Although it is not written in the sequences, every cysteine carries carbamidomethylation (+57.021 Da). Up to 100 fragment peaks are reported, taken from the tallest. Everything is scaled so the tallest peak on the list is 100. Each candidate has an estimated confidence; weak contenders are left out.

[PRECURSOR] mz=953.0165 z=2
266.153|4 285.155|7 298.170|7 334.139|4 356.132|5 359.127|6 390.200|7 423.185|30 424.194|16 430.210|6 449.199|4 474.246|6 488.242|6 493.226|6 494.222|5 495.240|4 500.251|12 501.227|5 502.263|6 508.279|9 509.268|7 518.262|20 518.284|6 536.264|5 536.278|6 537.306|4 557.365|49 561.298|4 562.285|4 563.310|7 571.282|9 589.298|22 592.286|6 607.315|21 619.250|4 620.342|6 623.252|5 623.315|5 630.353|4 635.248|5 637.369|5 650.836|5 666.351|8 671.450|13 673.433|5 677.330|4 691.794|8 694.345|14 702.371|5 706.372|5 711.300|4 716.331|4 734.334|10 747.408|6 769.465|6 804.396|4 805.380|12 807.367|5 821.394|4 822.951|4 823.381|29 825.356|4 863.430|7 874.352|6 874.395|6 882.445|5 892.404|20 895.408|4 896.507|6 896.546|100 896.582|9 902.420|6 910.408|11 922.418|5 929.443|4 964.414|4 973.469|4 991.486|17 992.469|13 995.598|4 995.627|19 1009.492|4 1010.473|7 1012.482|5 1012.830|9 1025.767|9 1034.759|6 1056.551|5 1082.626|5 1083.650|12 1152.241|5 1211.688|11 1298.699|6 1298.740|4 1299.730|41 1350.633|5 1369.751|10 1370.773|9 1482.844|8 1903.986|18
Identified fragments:
y5: 557.365
y8: 896.546
y9: 995.627
y10: 1082.626
y11: 1211.688
y12: 1298.740
y13: 1369.751
y14: 1482.844
b4: 423.185
b5: 536.278
b6: 607.315
b7: 694.345
b8: 823.381
b9: 910.408
b10: 1009.492
b3-H2O: 334.139
b5-H2O: 518.262
b6-H2O: 589.298
b8-H2O: 805.380
b9-H2O: 892.404
b10-H2O: 991.486
a5: 508.279
a7: 666.351
Sequence: STYALASESVPELPSILK (good, 90%)
Theoretical neutral mass: 1904.0143 Da
Precursor error: +2.2 ppm
Matched intensity: 46%
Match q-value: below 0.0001
Protein's organism: Flavobacterium johnsoniae
Neutral mass: 1904.018 Da
Residues the ladder does not order: S1-A4, P11-L13, P14-K18

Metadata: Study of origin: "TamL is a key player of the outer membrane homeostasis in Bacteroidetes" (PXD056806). The sample under study is from Flavobacterium johnsoniae. Sample details: medium: CYE medium. Digested with trypsin. The peptides were measured on timsTOF Pro.